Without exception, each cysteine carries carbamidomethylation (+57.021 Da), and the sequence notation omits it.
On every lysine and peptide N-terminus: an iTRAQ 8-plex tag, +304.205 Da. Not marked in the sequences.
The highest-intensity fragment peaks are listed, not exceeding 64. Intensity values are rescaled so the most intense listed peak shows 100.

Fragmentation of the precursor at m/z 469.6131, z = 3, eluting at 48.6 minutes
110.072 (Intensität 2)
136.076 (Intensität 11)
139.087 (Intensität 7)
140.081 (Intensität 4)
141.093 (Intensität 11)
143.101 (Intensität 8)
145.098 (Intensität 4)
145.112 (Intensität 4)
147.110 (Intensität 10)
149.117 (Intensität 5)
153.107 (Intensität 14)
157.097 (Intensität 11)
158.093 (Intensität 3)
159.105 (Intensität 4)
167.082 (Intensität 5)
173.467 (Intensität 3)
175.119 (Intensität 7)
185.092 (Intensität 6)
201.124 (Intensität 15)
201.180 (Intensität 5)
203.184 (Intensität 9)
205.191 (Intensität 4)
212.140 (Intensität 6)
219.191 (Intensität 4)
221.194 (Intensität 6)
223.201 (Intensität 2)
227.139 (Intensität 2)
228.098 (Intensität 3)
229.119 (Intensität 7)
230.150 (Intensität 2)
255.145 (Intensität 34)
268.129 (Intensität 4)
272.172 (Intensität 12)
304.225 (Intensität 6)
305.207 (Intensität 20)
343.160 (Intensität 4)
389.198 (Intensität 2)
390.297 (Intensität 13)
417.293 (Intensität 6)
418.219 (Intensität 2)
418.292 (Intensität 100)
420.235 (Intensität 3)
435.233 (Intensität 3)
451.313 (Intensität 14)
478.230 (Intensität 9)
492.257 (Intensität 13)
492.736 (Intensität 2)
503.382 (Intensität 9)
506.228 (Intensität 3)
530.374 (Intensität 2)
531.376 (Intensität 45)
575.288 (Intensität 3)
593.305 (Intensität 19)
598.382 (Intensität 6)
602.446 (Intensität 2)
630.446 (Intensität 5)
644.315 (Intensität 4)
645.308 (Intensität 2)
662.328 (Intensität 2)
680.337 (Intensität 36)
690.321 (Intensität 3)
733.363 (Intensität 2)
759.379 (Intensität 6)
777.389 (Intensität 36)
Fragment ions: 136.076 immonium Y | 157.097 internal-PS-CO | 158.093 y1-NH3 | 167.082 internal-PS-H2O | 175.119 y1 | 185.092 internal-PS | 255.145 y2-NH3 | 272.172 y2 | 343.160 internal-PSTG | 389.198 y7^2 | 435.233 y3 | 492.257 y4 | 503.382 a2 | 506.228 internal-PSTGY | 531.376 b2 | 593.305 y5 | 630.446 b3 | 662.328 y6-H2O | 680.337 y6 | 759.379 y7-H2O | 777.389 y7
Hits: {"ILVPSTGYPR": 0.99}
Formula: C58[13C]7H107N16[15N]O17 | Monoisotopic mass: 1405.8236 Da | Precursor mass error: -4.4 ppm | Matched intensity: 44% | Cleavages seen: 8 of 9 | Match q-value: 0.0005 | Stretches of unproven order: I1-L2

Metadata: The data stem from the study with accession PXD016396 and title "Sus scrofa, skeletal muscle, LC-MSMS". The material is from Sus scrofa domesticus. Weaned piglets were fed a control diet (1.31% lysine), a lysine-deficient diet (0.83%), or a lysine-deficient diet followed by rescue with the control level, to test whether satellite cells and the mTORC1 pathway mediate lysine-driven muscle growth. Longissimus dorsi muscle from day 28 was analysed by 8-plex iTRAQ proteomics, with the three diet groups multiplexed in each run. Sample conditions: run type: fraction series; strain: Duroc x Landrace x Large White crossbred; material: longissimus dorsi skeletal muscle; multiplexed diets: control (1.31% lysine), lysine deficiency (0.83% lysine), lysine rescue, pooled reference; fraction: 12. Proteins were proteolysed with trypsin. How were the spectra acquired? On Orbitrap Fusion, using HCD.